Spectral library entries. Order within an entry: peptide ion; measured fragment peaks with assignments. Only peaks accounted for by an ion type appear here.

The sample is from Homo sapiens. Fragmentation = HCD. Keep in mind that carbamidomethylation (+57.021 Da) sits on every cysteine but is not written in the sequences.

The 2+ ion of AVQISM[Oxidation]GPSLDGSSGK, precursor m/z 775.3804
129.102	4	y1-H2O
143.118	21	a2
147.113	4	y1
171.113	26	b2
204.135	6	y2
214.155	15	int. QI-CO
228.134	6	int. VQ
235.075	3	int. SM[Oxidation]
242.150	9	int. QI
271.177	3	a3
291.166	11	y3
299.171	100	b3
311.172	3	int. QIS-H2O
329.181	4	int. QIS
378.198	5	y4
384.260	4	a4
412.255	14	b4
435.220	24	y5
481.276	3	b5-H2O
499.288	6	b5
526.240	3	y11(2+)
550.247	19	y6
569.757	4	y12(2+)
628.316	4	b6-H2O
646.307	4	y7-NH3
663.329	7	y7
681.321	20	y14-H2O(2+)
690.326	8	y14(2+)
743.386	4	precursor-CH4SO(2+)
750.367	3	y8
847.414	29	y9
886.428	4	y10-H2O
904.436	61	y10
987.474	9	y11-CH4SO
1051.472	20	y11
1074.504	26	y12-CH4SO
1120.495	5	y12-H2O
1121.478	3	y12-NH3
1138.504	66	y12
1187.585	9	y13-CH4SO
1251.588	24	y13
1362.623	4	y14-NH3
ID confidence: high

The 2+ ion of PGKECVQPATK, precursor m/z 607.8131
127.086	7	a2
129.102	76	y1-H2O
130.086	16	y1-NH3
141.102	6	int. PA-CO
147.113	31	y1
155.081	10	b2
169.097	9	int. PA
186.123	32	int. GK
230.150	15	y2-H2O
248.160	41	y2
270.144	14	int. PAT
283.176	25	b3
290.080	7	int. EC
297.155	7	int. QPA
315.166	8	int. GKE
319.197	9	y3
371.138	6	int. ECV-H2O
388.164	9	int. CVQ
389.147	7	int. ECV
394.207	13	b4-H2O
398.239	13	y4-H2O
400.191	7	b7(2+)
412.218	19	b4
416.249	100	y4
522.263	5	y9-NH3(2+)
526.297	10	y5-H2O
527.280	18	y5-NH3
530.775	14	y9(2+)
559.286	21	y10(2+)
572.248	12	b5
598.808	7	precursor-H2O(2+)
643.317	6	a6
643.371	9	y6
671.316	12	b6
799.375	31	b7
803.406	32	y7
914.439	6	y8-H2O
932.448	33	y8
967.466	8	b9
1117.564	21	y10
ID confidence: high